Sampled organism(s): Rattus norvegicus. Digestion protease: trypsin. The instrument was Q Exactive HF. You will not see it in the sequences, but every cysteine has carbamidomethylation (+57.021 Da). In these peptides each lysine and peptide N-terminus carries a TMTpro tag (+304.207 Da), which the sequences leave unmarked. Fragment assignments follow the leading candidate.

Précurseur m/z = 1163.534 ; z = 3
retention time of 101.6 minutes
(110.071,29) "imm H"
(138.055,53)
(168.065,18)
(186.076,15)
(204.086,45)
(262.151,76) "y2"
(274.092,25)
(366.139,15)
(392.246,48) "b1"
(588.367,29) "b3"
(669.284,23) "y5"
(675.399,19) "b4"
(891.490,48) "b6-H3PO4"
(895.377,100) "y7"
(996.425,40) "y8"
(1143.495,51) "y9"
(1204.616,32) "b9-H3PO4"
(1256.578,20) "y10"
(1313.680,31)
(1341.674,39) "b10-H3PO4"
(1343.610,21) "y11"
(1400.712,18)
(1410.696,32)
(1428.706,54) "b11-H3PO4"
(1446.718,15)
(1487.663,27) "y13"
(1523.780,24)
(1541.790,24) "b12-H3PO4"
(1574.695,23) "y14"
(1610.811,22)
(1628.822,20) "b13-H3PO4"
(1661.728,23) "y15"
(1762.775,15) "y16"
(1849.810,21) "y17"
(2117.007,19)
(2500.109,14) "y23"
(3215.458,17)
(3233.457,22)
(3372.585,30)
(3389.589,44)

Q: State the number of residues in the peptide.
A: It has 29 residues.

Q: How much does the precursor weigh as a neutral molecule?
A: From (m/z − 1.00728) × 3 we get 3487.580 Da.

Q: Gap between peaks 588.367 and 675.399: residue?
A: Gap of 87.032 observed, consistent with residue mass 87.032 for serine (S).

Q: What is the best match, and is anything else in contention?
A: SPVSFS[+79.9663]PTDHSLSTSSGSSIFTPEYEDSR
Match probability: 90%
Close rivals: none close

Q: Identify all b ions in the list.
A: b1, b3 and b4.